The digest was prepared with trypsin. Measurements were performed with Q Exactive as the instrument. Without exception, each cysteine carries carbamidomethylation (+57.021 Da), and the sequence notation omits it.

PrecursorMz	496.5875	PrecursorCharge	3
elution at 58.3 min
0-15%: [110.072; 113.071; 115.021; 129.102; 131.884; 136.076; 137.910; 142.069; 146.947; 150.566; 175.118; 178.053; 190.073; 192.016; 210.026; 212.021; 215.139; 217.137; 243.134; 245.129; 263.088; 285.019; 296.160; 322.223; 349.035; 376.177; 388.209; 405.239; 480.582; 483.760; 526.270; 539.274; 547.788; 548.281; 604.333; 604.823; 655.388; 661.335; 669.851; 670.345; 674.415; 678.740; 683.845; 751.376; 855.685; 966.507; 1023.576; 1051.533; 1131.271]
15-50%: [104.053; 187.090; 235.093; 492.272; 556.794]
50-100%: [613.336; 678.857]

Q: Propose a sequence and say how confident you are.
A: MMLESSHRELVR
ID confidence: very high, 99%

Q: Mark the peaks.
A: imm. M 104.05, imm. H 110.07, y1 175.12, int. LE-CO 215.14, int. ML-CO 217.14, a2 235.09, int. LE 243.13, int. ML 245.13, b2 263.09, y6++ 405.24, y8-NH3++ 483.76, y8++ 492.27, y9-H2O++ 547.79, y9-NH3++ 548.28, y9++ 556.79, y10-H2O++ 604.33, y10-NH3++ 604.82, y10++ 613.34, y5-NH3 655.39, y11-H2O++ 669.85, y11-NH3++ 670.35, y11++ 678.86, y8-NH3 966.51

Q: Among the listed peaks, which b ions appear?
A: b2.